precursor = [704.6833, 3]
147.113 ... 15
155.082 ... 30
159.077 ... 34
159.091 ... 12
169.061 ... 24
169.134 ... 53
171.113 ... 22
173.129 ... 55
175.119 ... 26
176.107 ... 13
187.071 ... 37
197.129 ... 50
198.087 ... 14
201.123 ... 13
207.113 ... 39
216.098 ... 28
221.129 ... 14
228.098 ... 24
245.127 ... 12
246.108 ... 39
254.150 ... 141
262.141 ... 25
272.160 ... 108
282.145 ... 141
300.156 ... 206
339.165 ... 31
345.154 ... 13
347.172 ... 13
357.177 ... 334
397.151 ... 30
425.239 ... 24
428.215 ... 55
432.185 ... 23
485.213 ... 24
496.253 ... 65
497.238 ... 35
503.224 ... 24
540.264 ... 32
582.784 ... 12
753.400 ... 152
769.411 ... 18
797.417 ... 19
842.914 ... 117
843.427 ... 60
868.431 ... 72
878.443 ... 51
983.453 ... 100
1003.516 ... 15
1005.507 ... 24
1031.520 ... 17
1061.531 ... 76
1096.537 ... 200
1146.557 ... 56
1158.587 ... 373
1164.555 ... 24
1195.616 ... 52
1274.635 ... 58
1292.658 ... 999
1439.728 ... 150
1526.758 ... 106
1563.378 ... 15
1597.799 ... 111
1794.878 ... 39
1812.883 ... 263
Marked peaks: 147.113 y1, 159.077 a2, 169.061 b2-H2O, 169.134 internal PV-CO, 171.113 internal LG, 173.129 internal SL-CO, 187.071 b2, 197.129 internal PV, 198.087 internal GAS-H2O, 201.123 internal SL, 216.098 internal GAS, 228.098 internal SAS-H2O, 245.127 internal FP, 246.108 internal SAS, 262.141 y2, 272.160 a3, 282.145 b3-H2O, 300.156 b3, 339.165 b4-H2O, 357.177 b4, 425.239 internal PVLD, 428.215 b5, 496.253 y4, 497.238 b6-H2O, 540.264 y9-NH3 2+, 753.400 y6, 842.914 y15 2+, 868.431 y7, 878.443 y16 2+, 983.453 y8, 1096.537 y9, 1195.616 y10, 1274.635 y11-H2O, 1292.658 y11, 1439.728 y12, 1526.758 y13, 1597.799 y14, 1794.878 y17-H2O, 1812.883 y17
First choice: [+42.0106]-GSLGASASFPVLDDTRPHDK
Probability: 99%
Next best: nothing close
Mods: acetylation on the N-terminus
Chemical formula: C91H142N26O32
Precursor error: -0.1 ppm
Explained intensity: 78%
Bonds covered: 16 of 19
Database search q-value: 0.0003
From protein: Indoleamine 2,3-dioxygenase family protein (BJF96_g7227, A0AA45AKA3)
Stretches of unproven order: G1-S2, T15-R16, P17-H18

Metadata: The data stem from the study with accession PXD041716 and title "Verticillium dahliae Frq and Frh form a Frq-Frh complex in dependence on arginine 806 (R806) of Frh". The sample was taken from Verticillium dahliae JR2. Experimental condition: strain: JR2; material: mycelium; medium: simulated xylem medium; time: 2 days; extract: GFP pull-down eluate. Protease: trypsin. The instrument was Q Exactive HF. Charge deconvolution was applied to those fragments whose charge was readable.